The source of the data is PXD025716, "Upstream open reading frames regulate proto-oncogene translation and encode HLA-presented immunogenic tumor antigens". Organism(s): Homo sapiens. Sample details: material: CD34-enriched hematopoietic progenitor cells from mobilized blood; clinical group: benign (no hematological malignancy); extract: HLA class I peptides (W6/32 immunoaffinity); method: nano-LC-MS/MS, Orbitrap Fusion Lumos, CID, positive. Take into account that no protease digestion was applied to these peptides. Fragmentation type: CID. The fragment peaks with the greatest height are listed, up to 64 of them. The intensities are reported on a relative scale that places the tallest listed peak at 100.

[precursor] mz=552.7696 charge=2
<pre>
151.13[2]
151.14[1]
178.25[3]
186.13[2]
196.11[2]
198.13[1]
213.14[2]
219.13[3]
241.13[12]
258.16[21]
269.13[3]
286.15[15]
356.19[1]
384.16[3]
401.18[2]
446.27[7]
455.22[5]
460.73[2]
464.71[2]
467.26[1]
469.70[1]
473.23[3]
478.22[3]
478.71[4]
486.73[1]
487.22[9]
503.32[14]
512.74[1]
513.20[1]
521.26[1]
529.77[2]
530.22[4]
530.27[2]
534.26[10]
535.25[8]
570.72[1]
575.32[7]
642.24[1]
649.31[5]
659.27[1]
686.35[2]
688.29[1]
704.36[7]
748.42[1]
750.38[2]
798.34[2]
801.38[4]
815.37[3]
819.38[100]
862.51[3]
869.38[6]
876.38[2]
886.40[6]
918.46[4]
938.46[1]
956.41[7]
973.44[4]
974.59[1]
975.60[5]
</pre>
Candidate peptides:
1. WVDEERASL | 99%
Modifications: none
Precursor error: -0.1 ppm
Cleavages seen: 8 of 8
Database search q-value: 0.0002
Protein match: Protein LYRIC (MTDH, Q86UE4)
Protein positions: 404-412
Protein's organism: Homo sapiens
Labelled peaks: y7 (819.38), a2 (258.16), b2 (286.15), b8++ (487.22), y5 (575.32), b8-NH3 (956.41), y6 (704.36), y4 (446.27), b7 (886.40), b7-NH3 (869.38), y7-H2O (801.38), y8 (918.46), b8-NH3++ (478.71), b8 (973.44), b4 (530.22), b8-H2O++ (478.22), y2 (219.13), b6 (815.37), b6-NH3 (798.34), y6-H2O (686.35), b3 (401.18), b5 (659.27)